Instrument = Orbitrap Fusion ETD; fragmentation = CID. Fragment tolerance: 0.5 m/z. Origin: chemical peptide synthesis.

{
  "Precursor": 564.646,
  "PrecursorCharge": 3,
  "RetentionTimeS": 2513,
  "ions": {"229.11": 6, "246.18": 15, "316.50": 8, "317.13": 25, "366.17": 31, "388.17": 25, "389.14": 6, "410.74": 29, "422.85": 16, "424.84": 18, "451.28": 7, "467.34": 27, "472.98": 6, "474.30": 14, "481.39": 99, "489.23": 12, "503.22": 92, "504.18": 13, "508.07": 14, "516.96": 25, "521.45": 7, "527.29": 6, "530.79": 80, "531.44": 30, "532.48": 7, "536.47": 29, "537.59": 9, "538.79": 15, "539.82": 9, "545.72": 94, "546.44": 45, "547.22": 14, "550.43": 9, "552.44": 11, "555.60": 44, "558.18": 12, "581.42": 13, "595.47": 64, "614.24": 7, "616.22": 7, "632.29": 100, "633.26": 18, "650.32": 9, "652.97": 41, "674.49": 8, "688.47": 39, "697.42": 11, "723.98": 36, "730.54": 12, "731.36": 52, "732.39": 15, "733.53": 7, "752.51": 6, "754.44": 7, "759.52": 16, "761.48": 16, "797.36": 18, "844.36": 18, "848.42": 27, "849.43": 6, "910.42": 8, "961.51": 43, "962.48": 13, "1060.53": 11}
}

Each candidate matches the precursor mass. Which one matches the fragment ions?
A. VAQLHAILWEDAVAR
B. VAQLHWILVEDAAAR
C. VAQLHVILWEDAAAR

VAQLHWILVEDAAAR, choice B. A count of matched b and y ions gives 12 for A, 24 for B and 16 for C.

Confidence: secure
Ions assigned: y2-NH3 (229.11), y2 (246.18), y3 (317.13), y7++ (366.17), y4 (388.17), y4 iso1 (389.14), y8++ (422.85), b7++ (424.84), b8++ (481.39), y5 (503.22), y5 iso1 (504.18), y13+++ (508.07), b9++ (530.79), b10++ (595.47), y6-H2O (614.24), y6 (632.29), y6 iso1 (633.26), b11++ (652.97), b12++ (688.47), y12++ (697.42), b13++ (723.98), y7 (731.36), y7 iso1 (732.39), y13-H2O++ (752.51), b14++ (759.52), y13++ (761.48), y14++ (797.36), y8 (844.36), b7 (848.42), b7 iso1 (849.43), b8 (961.51), b8 iso1 (962.48), b9 (1060.53)